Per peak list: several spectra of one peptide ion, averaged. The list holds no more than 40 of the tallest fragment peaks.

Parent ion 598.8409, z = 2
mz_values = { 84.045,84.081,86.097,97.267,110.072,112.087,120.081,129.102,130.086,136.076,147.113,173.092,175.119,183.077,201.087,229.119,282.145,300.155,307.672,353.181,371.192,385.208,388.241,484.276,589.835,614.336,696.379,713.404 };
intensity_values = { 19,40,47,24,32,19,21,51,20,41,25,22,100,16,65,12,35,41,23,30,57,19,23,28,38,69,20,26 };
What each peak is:
- y1 +R, 175.119
- y3 +GR, 388.241
- y5 +PE, 614.336
- y5++, 307.672
- y6 +V, 713.404
- b2 +EA, 201.087
- b3 +V, 300.155
- b4 +A, 371.192
- b5 +I, 484.276
- y6-NH3, 696.379
- b2-H2O, 183.077
- b3-H2O, 282.145
- b4-H2O, 353.181
- a2, 173.092
- parent-H2O++, 589.835
- imm(E-H2O), 84.045
- imm(L/I), 86.097
- imm(R-NH3), 112.087
Assignment: EAVAIVPEGRR [0.99]
Formula: C51H89N17O16
Calculated mass: 1195.6673 Da
Explained intensity: 70%
Backbone bonds with an ion: 7 of 10
From protein: High-affinity branched-chain amino acid transport ATP-binding protein LivF (livF, P22731)
Protein's organism: Escherichia coli
Order not fixed by the main ion series: E1-A2, P7-E8, G9-R10

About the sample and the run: Species: Escherichia coli. Fragmentation: HCD.